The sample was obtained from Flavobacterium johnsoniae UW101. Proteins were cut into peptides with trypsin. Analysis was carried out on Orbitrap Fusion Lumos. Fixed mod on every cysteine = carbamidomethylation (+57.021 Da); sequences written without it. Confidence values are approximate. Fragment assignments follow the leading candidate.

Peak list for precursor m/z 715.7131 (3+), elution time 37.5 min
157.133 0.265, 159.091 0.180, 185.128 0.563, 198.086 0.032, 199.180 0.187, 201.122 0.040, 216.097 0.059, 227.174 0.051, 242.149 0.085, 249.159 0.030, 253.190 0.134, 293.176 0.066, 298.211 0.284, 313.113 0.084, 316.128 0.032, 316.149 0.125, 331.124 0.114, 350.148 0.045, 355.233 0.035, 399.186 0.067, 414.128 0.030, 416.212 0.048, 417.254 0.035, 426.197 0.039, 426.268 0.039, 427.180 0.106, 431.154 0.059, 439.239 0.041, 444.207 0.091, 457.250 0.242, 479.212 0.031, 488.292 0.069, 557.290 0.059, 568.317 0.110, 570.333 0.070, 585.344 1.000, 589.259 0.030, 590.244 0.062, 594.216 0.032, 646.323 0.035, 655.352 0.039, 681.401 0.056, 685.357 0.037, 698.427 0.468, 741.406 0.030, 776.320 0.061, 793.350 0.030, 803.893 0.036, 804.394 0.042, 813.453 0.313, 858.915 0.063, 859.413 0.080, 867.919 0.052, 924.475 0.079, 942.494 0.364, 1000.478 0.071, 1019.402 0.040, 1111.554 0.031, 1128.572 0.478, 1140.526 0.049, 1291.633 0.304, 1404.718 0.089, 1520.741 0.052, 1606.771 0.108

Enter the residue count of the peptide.
The peptide has 18 residues.

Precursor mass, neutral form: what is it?
Mass (neutral) 2144.117 Da, computed as (m/z − 1.00728) × 3.

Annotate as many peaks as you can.
417.254 -> y3 | 488.292 -> y4 | 585.344 -> y5 | 293.176 -> y5++ | 698.427 -> y6 | 813.453 -> y7 | 942.494 -> y8 | 1128.572 -> y9 | 1291.633 -> y10 | 646.323 -> y10++ | 1404.718 -> y11 | 1606.771 -> y13 | 803.893 -> y13++ | 867.919 -> y14++ | 185.128 -> b2 | 298.211 -> b3 | 741.406 -> b7 | 568.317 -> y5-NH3 | 681.401 -> y6-NH3 | 1111.554 -> y9-NH3 | 858.915 -> y14-H2O++ | 859.413 -> y14-NH3++ | 157.133 -> a2 | 198.086 -> QS-H2O internal | 199.180 -> LI-CO internal | 216.097 -> QS internal | 227.174 -> LI internal | 242.149 -> IQ internal | 313.113 -> QSD-H2O internal | 316.128 -> WE internal | 316.149 -> SDL internal | 331.124 -> QSD internal | 350.148 -> YW internal | 355.233 -> LIQ internal | 426.268 -> ALIQ internal | 431.154 -> WED internal | 439.239 -> PANR internal | 444.207 -> IQSD internal | 479.212 -> SDLY internal | 594.216 -> YWED internal | 159.091 -> imm. W | 804.394 -> y13++ 13C

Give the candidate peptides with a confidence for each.
  IALIQSDLYWEDIPANRK, probability 0.99